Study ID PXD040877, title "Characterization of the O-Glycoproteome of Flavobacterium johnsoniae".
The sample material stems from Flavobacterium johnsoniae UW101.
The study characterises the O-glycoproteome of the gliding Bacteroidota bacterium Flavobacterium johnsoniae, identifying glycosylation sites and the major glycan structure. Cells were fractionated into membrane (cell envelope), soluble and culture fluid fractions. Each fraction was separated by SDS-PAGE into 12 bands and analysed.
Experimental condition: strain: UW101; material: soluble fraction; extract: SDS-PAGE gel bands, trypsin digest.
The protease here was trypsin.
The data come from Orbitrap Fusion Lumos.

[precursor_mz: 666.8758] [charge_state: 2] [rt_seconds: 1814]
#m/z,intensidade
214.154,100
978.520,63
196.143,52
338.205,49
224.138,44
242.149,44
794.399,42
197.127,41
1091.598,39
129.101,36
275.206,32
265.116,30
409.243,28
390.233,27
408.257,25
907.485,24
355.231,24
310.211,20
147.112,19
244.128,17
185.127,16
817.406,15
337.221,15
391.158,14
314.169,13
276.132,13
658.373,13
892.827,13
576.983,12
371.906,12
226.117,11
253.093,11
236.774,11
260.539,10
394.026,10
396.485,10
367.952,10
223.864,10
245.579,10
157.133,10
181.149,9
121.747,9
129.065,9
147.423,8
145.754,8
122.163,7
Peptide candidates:
1. QLIAIEFQDKK	99%
Mods: none
Elemental formula: C61H101N15O18
Intensity explained: 67%
Backbone bonds with an ion: 7 of 10
Protein match: Uncharacterized protein (Fjoh_5038, A5F9T4)
Position in protein: 7-17
Measured neutral mass: 1331.737 Da
Residues the ladder does not order: Q1-L2, E6-Q8
Annotation: 147.112 = y1; 275.206 = y2; 390.233 = y3; 794.399 = y6; 907.485 = y7; 978.520 = y8; 1091.598 = y9; 242.149 = b2; 355.231 = b3; 129.101 = y1-18; 224.138 = b2-18; 337.221 = b3-18; 338.205 = b3-17; 408.257 = b4-18; 409.243 = b4-17; 214.154 = a2; 157.133 = int. IA-28; 185.127 = int. IA; 244.128 = int. DK; 276.132 = int. FQ; 314.169 = int. AIE; 391.158 = int. FQD